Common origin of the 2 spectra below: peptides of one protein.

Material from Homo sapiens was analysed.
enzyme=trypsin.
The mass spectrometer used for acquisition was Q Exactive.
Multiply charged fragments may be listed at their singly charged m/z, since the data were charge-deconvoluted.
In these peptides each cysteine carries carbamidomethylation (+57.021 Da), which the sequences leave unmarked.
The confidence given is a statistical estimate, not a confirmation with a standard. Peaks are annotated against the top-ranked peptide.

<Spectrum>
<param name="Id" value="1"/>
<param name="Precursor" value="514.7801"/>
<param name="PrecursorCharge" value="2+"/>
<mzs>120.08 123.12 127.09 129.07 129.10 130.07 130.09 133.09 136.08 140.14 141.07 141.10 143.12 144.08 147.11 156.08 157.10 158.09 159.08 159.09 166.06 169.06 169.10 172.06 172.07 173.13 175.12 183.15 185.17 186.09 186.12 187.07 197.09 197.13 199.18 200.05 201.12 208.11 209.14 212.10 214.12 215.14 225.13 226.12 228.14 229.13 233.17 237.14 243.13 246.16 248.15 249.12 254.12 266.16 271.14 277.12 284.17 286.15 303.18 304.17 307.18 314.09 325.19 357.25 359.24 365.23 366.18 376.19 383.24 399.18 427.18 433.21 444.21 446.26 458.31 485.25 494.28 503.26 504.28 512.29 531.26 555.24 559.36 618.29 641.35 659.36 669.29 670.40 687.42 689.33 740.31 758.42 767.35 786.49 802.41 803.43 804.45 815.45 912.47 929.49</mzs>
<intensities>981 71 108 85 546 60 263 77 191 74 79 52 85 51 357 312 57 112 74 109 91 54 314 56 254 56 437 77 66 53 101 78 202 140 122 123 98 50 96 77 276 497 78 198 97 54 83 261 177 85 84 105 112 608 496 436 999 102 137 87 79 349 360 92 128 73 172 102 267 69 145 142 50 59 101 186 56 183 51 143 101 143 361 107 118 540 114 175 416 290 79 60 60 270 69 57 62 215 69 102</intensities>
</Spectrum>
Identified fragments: 120.08 is Imm-F, 129.10 is y1-H2O, 130.09 is y1-NH3, 147.11 is y1, 186.12 is a2, 197.09 is b2-NH3, 214.12 is b2, 254.12 is b3-NH3, 266.16 is y2-H2O, 271.14 is b3, 284.17 is y2, 304.17 is int GVF, 366.18 is int EVH, 376.19 is int VFE, 383.24 is y3, 433.21 is b8-NH3^2, 494.28 is y4-H2O, 512.29 is y4, 641.35 is y5-H2O, 659.36 is y5, 758.42 is y6, 815.45 is y7, 912.47 is y8-NH3, 929.49 is y8
Peptide: VNGVFEVHK
Probability correct: 99%
Runners-up: nothing close

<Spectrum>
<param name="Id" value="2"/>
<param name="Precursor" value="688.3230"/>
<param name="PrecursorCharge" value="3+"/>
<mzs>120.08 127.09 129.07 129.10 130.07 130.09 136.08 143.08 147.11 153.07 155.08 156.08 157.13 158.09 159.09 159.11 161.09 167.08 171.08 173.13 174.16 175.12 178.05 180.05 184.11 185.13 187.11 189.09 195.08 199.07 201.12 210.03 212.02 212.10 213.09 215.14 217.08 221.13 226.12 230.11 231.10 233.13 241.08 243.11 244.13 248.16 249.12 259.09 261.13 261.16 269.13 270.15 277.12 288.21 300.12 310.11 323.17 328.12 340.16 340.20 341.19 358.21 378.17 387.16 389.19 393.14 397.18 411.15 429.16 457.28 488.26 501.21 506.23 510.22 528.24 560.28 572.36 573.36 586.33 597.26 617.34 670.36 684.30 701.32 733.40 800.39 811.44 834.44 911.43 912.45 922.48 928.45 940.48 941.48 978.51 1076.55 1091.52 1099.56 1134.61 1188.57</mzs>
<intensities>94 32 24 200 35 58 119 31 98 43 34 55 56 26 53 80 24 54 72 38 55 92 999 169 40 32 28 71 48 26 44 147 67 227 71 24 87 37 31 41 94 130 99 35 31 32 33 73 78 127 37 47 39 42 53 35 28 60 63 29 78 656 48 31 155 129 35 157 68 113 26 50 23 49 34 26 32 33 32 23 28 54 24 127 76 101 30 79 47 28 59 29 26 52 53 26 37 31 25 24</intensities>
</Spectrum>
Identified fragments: 120.08 is Imm-F, 129.10 is y1-H2O, 130.09 is y1-NH3, 147.11 is y1, 226.12 is int AGP, 231.10 is a2, 241.08 is b2-H2O, 244.13 is y2-NH3, 259.09 is b2, 261.16 is y2, 269.13 is int GPN, 328.12 is b3-H2O, 340.16 is int PNQ, 340.20 is y3-H2O, 341.19 is y3-NH3, 358.21 is y3, 378.17 is int TFE, 397.18 is int GPNQ, 429.16 is b4-H2O, 457.28 is y4, 528.24 is b5-H2O, 586.33 is y5, 733.40 is y6, 800.39 is y15-NH3^2, 834.44 is y7, 1076.55 is y9
Peptide: EESTVSEAGPNQTFEVPNK
Probability correct: 99%
Runners-up: nothing close

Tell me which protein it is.
Gamma-interferon-inducible protein 16 (IFI16, Q16666).

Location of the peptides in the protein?
EESTVSEAGPNQTFEVPNK (275-293), VNGVFEVHK (687-695).

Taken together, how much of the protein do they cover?
The sequence coverage is 28 of 785 residues, equal to 4%.